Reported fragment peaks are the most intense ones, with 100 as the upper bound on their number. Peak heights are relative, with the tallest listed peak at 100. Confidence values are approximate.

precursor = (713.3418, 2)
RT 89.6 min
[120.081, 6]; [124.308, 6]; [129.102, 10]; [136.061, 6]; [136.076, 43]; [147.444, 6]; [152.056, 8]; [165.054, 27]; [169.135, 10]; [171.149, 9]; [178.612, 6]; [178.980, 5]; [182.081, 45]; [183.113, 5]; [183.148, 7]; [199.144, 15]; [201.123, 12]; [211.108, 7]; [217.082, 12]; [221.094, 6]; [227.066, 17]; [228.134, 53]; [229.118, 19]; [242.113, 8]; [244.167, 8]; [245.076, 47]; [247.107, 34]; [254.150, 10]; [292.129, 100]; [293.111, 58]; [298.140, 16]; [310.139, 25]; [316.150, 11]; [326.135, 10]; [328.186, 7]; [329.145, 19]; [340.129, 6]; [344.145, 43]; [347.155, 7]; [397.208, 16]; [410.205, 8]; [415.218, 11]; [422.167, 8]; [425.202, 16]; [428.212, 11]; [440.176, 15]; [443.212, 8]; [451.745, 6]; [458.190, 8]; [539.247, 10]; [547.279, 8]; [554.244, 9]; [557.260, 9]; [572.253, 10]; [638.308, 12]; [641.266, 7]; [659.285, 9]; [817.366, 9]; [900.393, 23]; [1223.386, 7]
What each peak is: {"182.081": "y1+ +Y", "310.139": "y2+ +Q", "245.076": "b2+ +ED", "344.145": "b3+ +V", "443.212": "b4+ +V", "572.253": "b5+ +E", "659.285": "b6+ +S", "292.129": "y2-H2O+", "293.111": "y2-NH3+", "227.066": "b2-H2O+", "326.135": "b3-H2O+", "425.202": "b4-H2O+", "554.244": "b5-H2O+", "900.393": "b9-H2O+", "217.082": "a2+", "316.150": "a3+", "415.218": "a4+", "171.149": "VV-CO internal", "183.113": "TV-H2O internal", "199.144": "VV internal", "201.123": "TV internal", "211.108": "VE-H2O internal", "228.134": "VQ internal", "229.118": "VE internal", "328.186": "VVE internal", "347.155": "SSAT internal", "136.076": "imm Y"}
Matches:
#1 EDVVESSATVVQY: very strong, 99%
Modified residues: none
Chemical formula: C61H96N14O25
Calculated mass: 1424.6671 Da
Mass error: +1.4 ppm
Bonds covered: 7 of 12
Protein match: Secreted beta-glucosidase sun1 (sun1, Q4WGL5)
Observed mass: 1424.669 Da
Termini: one end was not made by the enzyme

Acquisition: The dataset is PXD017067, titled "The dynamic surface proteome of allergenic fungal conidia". Proteins were digested with trypsin. The instrument in this experiment was Q Exactive.